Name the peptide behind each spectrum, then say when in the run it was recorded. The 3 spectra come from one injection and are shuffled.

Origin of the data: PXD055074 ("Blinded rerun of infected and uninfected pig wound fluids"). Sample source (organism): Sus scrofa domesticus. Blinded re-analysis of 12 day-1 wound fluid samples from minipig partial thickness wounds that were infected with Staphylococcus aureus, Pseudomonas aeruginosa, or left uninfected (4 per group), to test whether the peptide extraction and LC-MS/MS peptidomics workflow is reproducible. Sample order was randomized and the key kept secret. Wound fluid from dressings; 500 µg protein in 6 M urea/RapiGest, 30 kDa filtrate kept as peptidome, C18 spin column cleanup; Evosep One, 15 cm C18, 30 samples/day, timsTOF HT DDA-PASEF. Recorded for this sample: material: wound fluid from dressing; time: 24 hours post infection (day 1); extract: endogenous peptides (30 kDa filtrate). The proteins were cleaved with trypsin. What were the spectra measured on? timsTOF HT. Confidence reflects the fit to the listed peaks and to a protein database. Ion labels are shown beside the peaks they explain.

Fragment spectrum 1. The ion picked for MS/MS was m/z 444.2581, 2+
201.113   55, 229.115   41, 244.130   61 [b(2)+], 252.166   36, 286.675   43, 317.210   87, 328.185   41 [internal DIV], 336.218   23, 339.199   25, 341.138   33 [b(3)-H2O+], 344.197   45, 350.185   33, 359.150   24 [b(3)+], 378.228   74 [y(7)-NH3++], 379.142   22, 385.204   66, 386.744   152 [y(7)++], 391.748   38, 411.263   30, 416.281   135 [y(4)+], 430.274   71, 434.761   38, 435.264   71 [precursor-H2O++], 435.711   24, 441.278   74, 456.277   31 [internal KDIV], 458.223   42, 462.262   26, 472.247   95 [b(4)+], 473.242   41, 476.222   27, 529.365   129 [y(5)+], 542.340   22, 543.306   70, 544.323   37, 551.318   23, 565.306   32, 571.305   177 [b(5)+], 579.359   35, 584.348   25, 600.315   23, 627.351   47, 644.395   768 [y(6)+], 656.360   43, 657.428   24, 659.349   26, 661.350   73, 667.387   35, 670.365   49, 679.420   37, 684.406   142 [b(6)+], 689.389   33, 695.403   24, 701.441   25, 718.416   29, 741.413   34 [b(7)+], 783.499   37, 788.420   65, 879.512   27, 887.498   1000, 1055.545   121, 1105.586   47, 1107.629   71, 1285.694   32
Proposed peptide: DKDIVIGK
Certainty: 99%
Eluted at 41.6 min

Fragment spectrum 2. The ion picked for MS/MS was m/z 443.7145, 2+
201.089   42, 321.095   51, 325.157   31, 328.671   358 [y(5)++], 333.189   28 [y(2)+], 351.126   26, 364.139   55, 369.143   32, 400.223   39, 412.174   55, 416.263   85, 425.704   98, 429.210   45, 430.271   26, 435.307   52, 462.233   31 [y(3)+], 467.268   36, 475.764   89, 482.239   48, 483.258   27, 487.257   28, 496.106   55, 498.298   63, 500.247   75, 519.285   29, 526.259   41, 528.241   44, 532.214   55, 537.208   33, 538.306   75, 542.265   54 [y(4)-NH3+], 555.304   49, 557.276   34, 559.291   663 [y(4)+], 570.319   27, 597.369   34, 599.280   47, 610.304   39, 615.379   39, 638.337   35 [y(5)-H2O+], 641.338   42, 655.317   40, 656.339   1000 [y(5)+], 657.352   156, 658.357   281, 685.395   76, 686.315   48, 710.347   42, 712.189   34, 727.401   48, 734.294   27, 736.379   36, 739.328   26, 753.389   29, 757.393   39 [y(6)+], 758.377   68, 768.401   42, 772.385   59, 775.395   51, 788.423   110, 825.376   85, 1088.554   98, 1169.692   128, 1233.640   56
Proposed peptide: ETPPEWK
Certainty: 98%
Eluted at 10.1 min

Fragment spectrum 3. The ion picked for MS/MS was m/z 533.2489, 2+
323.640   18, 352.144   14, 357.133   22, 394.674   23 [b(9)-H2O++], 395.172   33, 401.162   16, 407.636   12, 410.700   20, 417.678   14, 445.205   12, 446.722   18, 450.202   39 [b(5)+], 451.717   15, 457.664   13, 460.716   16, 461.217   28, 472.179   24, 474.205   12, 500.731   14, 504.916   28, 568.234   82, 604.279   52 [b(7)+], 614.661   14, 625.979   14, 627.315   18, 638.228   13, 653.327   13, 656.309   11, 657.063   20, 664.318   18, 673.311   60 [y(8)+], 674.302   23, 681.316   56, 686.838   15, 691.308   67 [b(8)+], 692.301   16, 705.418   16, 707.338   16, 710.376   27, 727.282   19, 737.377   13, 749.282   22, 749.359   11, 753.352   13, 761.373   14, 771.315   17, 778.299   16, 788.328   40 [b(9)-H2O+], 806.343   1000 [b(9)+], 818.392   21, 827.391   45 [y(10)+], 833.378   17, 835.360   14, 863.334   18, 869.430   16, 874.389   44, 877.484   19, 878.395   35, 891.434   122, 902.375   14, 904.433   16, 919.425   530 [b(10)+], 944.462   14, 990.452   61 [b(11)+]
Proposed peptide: THPGGPGSDLAG
Certainty: 99%
Eluted at 7.1 min